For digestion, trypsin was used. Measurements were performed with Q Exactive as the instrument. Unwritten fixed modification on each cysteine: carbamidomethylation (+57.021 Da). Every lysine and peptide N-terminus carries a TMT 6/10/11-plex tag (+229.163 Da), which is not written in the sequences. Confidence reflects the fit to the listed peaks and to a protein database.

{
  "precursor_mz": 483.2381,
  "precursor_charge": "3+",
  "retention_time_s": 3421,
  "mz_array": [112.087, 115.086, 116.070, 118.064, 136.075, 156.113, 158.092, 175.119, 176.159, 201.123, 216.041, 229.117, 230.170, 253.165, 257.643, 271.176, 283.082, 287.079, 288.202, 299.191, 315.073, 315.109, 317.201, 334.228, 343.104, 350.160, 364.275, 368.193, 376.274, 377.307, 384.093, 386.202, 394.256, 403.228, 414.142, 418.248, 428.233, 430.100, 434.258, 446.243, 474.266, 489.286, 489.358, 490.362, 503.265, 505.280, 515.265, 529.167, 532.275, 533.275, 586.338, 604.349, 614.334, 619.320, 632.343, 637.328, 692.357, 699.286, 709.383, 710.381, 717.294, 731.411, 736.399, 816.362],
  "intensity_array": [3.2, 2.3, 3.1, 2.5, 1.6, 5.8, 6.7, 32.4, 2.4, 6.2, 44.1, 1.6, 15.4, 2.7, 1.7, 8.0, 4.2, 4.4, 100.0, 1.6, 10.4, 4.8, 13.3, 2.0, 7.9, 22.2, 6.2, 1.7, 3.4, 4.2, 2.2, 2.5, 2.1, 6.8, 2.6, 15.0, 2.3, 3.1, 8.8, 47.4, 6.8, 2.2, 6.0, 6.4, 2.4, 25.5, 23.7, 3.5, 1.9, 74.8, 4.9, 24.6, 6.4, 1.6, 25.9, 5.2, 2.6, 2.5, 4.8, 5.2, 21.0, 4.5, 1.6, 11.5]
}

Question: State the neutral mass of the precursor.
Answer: First m/z − 1.00728, then × 3: 1446.692 Da.

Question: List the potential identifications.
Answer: SESVVY[Phospho]ADIR - very strong

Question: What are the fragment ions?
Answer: 175.12 y1; 288.20 y2; 403.23 y3; 474.27 y4; 717.29 y5; 816.36 y6; 317.20 b1; 446.24 b2; 533.28 b3; 632.34 b4; 731.41 b5; 158.09 y1-NH3; 271.18 y2-NH3; 386.20 y3-NH3; 699.29 y5-H2O; 428.23 b2-H2O; 515.27 b3-H2O; 614.33 b4-H2O; 418.25 a2; 505.28 a3; 604.35 a4; 201.12 int(DI-CO); 229.12 int(DI); 287.08 int(Y[Phospho]A-CO); 315.07 int(Y[Phospho]A); 315.11 int(VY[Phospho]-CO); 343.10 int(VY[Phospho]); 414.14 int(VY[Phospho]A); 430.10 int(Y[Phospho]AD); 529.17 int(VY[Phospho]AD); 112.09 imm. R-NH3; 136.08 imm. Y; 216.04 imm. Y(ph); 230.17 cleaved tag

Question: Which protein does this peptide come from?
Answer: Myelin protein zero-like protein 1 (MPZL1, O95297), residues 258 to 267.

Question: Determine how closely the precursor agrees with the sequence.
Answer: With a calculated m/z of 483.2392, the error comes to -2.3 ppm.

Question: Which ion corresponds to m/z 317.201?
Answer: The peak at m/z 317.201 is b1: the first residue (S), charge 1+.